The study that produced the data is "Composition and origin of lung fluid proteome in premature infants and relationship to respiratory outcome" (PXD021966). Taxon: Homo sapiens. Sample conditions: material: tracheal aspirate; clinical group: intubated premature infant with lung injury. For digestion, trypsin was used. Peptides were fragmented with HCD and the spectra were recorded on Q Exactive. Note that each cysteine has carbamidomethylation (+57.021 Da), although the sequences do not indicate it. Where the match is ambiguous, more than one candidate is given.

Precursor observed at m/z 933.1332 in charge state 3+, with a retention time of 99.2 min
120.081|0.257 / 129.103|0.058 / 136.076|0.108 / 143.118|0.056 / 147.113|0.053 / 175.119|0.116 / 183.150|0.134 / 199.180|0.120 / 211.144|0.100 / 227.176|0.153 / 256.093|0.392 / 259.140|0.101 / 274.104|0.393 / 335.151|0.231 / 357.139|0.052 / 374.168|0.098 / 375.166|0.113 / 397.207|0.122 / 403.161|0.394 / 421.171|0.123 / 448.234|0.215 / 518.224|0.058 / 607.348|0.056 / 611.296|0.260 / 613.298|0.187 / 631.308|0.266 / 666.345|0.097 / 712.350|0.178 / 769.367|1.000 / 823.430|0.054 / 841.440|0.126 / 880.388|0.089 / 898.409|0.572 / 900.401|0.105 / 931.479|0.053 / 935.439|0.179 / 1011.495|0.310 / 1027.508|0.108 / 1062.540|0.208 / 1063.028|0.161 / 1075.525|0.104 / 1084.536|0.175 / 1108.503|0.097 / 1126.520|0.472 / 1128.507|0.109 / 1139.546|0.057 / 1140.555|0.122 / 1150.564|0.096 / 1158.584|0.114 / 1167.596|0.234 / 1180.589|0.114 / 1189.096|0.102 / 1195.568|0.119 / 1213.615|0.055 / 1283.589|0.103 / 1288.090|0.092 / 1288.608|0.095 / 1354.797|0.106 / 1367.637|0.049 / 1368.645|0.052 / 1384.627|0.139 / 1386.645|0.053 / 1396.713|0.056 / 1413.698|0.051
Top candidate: DGTFPLPIGESVTVTR[Deamidated]DLEGTYLCR - 0.90
PTMs: citrullination on R16
Monoisotopic mass: 2796.3640 Da
Precursor mass error: +4.9 ppm
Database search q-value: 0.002
Source protein: Intercellular adhesion molecule 1 (ICAM1, P05362)
Protein positions: 434-458
Protein's organism: Homo sapiens
Neutral mass: 2796.378 Da
Interpreted peaks:
120.081 → imm. F
136.076 → imm. Y
175.119 → y1
183.150 → int PL-CO
211.144 → int PL
256.093 → b3-H2O
259.140 → int TR[Deamidated]
274.104 → b3
335.151 → y2
374.168 → int TR[Deamidated]D
397.207 → int PIGE
403.161 → b4-H2O
421.171 → b4
448.234 → y3
518.224 → b5
607.348 → int PLPIGE
611.296 → y4
613.298 → b6-H2O
631.308 → b6
712.350 → y5
769.367 → y6
823.430 → b8-H2O
841.440 → b8
880.388 → y7-H2O
898.409 → y7
1011.495 → y8
1027.508 → b10
1075.525 → y19-NH3++
1108.503 → y9-H2O
1126.520 → y9
1180.589 → y21-NH3++
1189.096 → y21++
1213.615 → b12
1367.637 → y11-NH3
1368.645 → y11-NH3 isotope